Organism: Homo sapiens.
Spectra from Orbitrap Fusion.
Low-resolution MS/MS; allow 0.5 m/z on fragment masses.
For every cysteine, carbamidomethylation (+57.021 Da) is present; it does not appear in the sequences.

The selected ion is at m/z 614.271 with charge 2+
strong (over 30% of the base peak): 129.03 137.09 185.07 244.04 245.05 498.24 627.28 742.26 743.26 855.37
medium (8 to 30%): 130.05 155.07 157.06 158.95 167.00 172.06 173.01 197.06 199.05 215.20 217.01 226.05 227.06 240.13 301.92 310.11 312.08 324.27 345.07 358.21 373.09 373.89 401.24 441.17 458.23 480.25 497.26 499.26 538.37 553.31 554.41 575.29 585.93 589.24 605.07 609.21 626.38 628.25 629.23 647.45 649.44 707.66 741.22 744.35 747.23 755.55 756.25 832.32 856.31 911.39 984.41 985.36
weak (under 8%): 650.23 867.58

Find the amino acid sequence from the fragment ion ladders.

A precursor at m/z 614.271 with charge 2+ means a neutral mass of 1226.527 Da.

y ladder (C-terminus first), start = water + proton (19.018):
y(n) 185.07: +166.05 = residues not identified by this step
y(n) 401.24: +216.17 = a mass that would fit D + T, or E + S
y(n) 498.24: +97.00 = P
y(n) 627.28: +129.04 = E
y(n) 742.26: +114.98 = D
y(n) 855.37: +113.11 = L/I
y(n) 984.41: +129.04 = E
Between the last y ion and the whole peptide (MH+): 243.12 = a mass that would fit D + K/Q, or E + N, or G + W, or R + S

The b ladder begins at 1.007 (a proton) and is read from the N-terminus:
b(n) 129.03: +128.02 = a mass that would fit K/Q, or A + G
b(n) 244.04: +115.01 = D
b(n) 373.09: +129.05 = E

These singly charged ions give only part of the sequence: [128.02 Da]DELDEP[216.17 Da][166.05 Da]. L stands for leucine or isoleucine, which have the same mass.

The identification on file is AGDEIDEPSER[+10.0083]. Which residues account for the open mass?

Gap 128.02 -> AG (128.059)
Gap 216.17 -> SE (216.075)
Gap 166.05 -> R[+10.0083] (166.109)
The whole peptide comes to 1226.529 Da, against 1226.527 measured.

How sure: 99%
Fragment annotation: 185.07: y1 | 401.24: y3 | 498.24: y4 | 627.28: y5 | 742.26: y6 | 855.37: y7 | 984.41: y8 | 129.03: b2 | 244.04: b3 | 373.09: b4 | 480.25: y4-18 | 609.21: y5-18 | 226.05: b3-18 | 345.07: a4 | 458.23: a5 | 373.89: b4 13C | 499.26: y4 13C | 628.25: y5 13C | 743.26: y6 13C | 856.31: y7 13C